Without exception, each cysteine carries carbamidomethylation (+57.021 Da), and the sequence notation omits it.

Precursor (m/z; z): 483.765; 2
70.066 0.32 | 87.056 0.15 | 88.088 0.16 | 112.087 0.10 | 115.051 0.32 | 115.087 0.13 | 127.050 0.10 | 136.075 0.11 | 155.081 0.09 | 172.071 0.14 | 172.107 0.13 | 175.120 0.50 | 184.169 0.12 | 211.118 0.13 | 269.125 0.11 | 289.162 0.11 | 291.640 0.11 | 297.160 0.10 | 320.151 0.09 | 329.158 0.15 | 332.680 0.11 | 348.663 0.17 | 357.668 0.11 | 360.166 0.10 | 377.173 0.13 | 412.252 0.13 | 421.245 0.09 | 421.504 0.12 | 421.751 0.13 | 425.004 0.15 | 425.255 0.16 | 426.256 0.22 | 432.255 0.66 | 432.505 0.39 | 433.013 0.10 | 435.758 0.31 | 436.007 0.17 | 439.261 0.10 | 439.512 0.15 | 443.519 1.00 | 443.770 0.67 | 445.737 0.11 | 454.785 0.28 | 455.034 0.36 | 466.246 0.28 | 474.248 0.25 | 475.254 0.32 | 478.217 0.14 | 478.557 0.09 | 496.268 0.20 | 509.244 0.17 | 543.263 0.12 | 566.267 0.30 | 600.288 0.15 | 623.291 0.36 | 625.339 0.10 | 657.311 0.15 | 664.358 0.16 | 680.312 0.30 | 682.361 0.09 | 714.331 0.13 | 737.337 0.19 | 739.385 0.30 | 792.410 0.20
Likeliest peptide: GR[Methyl]GGPGPAQR
Confidence in the match: confident
Mods: methylation on R2
Molecular formula: C39H67N17O12
Calculated mass: 965.5155 Da
Explained intensity: 20%
Bonds covered: 7 of 9
Source protein: pre-mRNA 3' end processing protein WDR33 (WDR33, Q9C0J8)
Residues the ladder does not order: G1-R2, P5-G6
Assigned peaks:
y1 +R: 175.120
y6: 625.339
y7 +G: 682.361
y8 +G: 739.385
b6: 496.268
b7²⁺ +P: 297.160
b8 +A: 664.358
b8²⁺: 332.680
b9 +Q: 792.410
b2-NH3: 211.118
parent-NH3²⁺: 475.254
immonium P: 70.066
immonium R-NH3: 112.087

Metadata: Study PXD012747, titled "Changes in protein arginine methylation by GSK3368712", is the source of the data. The sample material stems from Homo sapiens. Proteolysis: trypsin. The technique used to fragment the peptides was HCD.